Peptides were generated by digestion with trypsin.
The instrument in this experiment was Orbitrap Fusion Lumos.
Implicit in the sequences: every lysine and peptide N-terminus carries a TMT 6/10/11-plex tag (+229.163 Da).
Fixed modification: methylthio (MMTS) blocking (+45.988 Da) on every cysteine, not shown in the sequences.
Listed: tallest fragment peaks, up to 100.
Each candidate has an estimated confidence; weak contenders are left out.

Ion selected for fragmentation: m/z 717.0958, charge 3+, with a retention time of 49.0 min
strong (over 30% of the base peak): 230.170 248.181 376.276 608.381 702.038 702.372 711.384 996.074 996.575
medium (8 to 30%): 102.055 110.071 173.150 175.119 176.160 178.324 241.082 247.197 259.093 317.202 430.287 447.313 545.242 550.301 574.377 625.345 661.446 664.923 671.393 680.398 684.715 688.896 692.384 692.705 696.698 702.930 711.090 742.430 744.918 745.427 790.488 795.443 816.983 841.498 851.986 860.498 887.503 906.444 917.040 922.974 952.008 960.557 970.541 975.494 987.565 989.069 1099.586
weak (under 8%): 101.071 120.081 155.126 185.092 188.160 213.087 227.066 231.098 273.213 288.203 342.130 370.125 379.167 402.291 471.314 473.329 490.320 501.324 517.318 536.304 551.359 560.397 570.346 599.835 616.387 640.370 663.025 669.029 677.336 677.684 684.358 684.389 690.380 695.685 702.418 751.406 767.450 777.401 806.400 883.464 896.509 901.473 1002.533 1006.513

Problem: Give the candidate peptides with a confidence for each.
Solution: SISVQ(deam)QEKETIAK
Est. probability: 98%

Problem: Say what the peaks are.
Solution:
101.071: imm. Q
102.055: imm. E
230.170: tag ion
317.202: b1
376.276: y1
402.291: a2
430.287: b2
447.313: y2
517.318: b3
560.397: y3
574.377: y6^2+
616.387: b4
661.446: y4
671.393: b8-18^2+
680.398: b8^2+
702.930: y8^2+
711.090: precursor-18^3+
744.918: b9^2+
745.427: b5
767.450: y9^2+
790.488: y5
795.443: b10^2+
816.983: y10^2+
851.986: b11^2+
860.498: y11^2+
887.503: b12^2+
917.040: y12^2+
1002.533: b7

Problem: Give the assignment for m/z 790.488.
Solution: Ion y5 is the peak at m/z 790.488: the last 5 residues (ETIAK), charge 1+.